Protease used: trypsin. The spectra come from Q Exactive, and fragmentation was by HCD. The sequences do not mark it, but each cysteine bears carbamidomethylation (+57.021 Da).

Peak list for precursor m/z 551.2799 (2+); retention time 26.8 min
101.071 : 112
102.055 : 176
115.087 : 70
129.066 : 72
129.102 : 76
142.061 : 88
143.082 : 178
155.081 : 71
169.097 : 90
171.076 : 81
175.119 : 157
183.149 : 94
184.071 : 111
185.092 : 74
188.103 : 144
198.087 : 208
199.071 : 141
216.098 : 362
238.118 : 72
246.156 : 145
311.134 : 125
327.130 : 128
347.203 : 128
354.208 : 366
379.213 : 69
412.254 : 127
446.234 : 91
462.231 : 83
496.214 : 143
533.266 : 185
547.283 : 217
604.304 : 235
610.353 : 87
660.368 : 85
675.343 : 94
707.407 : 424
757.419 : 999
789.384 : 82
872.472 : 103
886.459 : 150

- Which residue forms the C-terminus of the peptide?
  Arginine [R].

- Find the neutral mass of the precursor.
  1100.545 Da, i.e. (m/z − 1.00728) × 2.

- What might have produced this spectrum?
  NTEPLTAEAR
Posterior probability: 99%

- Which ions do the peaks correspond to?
  175.12 [y1] | 246.16 [y2] | 446.23 [y4] | 547.28 [y5] | 660.37 [y6] | 757.42 [y7] | 379.21 [y7++] | 886.46 [y8] | 216.10 [b2] | 198.09 [b2-H2O] | 199.07 [b2-NH3] | 327.13 [b3-H2O] | 188.10 [a2] | 102.06 [immonium E]

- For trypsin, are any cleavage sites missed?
  Count: 0.

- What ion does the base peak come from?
  That's y7 at m/z 757.419, in other words the last 7 residues (PLTAEAR), charge 1+.

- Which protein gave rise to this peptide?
  Patatin (D9Q98_003964, A0A9D4TR06), residues 27 to 36.